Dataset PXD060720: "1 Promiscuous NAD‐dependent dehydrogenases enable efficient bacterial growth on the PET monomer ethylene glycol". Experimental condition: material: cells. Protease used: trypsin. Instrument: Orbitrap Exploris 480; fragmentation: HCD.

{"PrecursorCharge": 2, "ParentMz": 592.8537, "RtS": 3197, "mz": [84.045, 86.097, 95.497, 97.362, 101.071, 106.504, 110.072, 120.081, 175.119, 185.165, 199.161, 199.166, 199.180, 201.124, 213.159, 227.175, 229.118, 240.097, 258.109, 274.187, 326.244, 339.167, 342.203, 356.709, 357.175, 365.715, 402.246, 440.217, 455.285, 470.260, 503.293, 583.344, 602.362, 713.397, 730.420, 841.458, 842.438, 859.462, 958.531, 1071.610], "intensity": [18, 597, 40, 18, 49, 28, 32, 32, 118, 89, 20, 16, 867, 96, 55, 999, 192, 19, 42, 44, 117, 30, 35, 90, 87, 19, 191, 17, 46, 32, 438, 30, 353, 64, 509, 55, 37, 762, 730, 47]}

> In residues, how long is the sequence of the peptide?
Number of residues: 11.

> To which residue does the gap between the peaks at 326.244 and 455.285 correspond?
The gap is 129.041, which matches glutamate (E), residue mass 129.043.

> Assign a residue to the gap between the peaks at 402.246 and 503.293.
Spacing 101.047 -> threonine (T), residue mass 101.048.

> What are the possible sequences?
LLVEQVTGAVR (confidence 99%)

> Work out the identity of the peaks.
{"immonium E-H2O": 84.045, "immonium L/I": 86.097, "immonium Q": 101.071, "y_1": 175.119, "internal LV-CO": 185.165, "a_2": 199.180, "internal VT": 201.124, "internal LV": 213.159, "b_2": 227.175, "internal VE": 229.118, "internal EQ-H2O": 240.097, "internal EQ": 258.109, "y_2": 274.187, "b_3": 326.244, "internal VEQ-H2O": 339.167, "internal LVE": 342.203, "y_7-H2O++": 356.709, "internal VEQ": 357.175, "y_7++": 365.715, "y_4": 402.246, "b_4": 455.285, "internal LVEQ": 470.260, "y_5": 503.293, "b_5": 583.344, "y_6": 602.362, "y_7-NH3": 713.397, "y_7": 730.420, "y_8-H2O": 841.458, "y_8-NH3": 842.438, "y_8": 859.462, "y_9": 958.531, "y_10": 1071.610}

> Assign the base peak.
The ion at m/z 227.175 is b_2, corresponding to the first 2 residues (LL), charge 1+.

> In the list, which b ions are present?
b2, b3, b4 and b5.

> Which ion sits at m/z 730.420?
m/z 730.420 corresponds to y_7, i.e. the last 7 residues (QVTGAVR), charge 1+.